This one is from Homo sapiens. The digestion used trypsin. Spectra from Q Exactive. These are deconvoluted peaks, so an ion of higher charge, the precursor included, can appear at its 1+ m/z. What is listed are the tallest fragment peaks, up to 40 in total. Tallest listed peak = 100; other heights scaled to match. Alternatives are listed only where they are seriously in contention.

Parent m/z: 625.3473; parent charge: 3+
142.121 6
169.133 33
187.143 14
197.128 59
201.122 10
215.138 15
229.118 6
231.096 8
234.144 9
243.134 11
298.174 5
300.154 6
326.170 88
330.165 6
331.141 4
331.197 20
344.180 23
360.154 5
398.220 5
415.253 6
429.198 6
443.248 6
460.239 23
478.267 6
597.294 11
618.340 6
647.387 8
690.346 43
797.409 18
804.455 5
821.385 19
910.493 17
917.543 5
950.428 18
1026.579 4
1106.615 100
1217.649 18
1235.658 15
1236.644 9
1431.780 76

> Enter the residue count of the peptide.
It has 17 residues.

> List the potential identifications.
LTEVPVEPVLTVHPESK
Certainty: very high

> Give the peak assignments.
mz,ion
187.14,a2
197.13,b2-H2O
201.12,int(TV)
215.14,b2
229.12,int(EV)
231.10,int(TE)
234.14,y2
326.17,b3-H2O
330.17,int(TEV)
344.18,b3
415.25,a4
443.25,b4
460.24,y4
597.29,y5
647.39,int(PVLTVH)
797.41,y7
910.49,y8
1106.62,y10
1217.65,y11-H2O
1235.66,y11
1431.78,y13